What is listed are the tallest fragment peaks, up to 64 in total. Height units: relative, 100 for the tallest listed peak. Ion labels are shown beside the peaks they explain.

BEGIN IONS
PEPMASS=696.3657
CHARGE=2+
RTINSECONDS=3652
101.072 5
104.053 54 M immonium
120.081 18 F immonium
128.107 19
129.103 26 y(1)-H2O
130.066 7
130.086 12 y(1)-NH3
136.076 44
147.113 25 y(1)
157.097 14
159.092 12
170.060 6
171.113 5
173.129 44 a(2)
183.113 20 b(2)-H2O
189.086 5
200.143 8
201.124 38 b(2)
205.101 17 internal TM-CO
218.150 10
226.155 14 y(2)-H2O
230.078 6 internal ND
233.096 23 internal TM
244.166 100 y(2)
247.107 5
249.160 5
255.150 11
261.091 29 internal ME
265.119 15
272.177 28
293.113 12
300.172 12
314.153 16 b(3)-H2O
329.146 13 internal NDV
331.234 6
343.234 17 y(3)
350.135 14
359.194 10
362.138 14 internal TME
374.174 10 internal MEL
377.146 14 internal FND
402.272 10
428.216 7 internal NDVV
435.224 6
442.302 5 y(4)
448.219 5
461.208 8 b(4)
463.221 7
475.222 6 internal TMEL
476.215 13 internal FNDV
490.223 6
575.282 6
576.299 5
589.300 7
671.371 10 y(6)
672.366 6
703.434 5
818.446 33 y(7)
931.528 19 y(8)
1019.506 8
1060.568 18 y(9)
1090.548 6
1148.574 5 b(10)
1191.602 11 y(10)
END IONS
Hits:
1) VTMELFNDVVPK: 99%
Modified residues: none
Monoisotopic mass: 1390.7166 Da
Intensity explained: 66%
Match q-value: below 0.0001
Residues whose order the peaks leave open: V1-T2, N7-D8

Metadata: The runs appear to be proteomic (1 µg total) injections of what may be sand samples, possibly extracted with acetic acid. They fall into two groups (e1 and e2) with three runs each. Proteolytic enzyme: trypsin. The spectra were recorded with HCD fragmentation.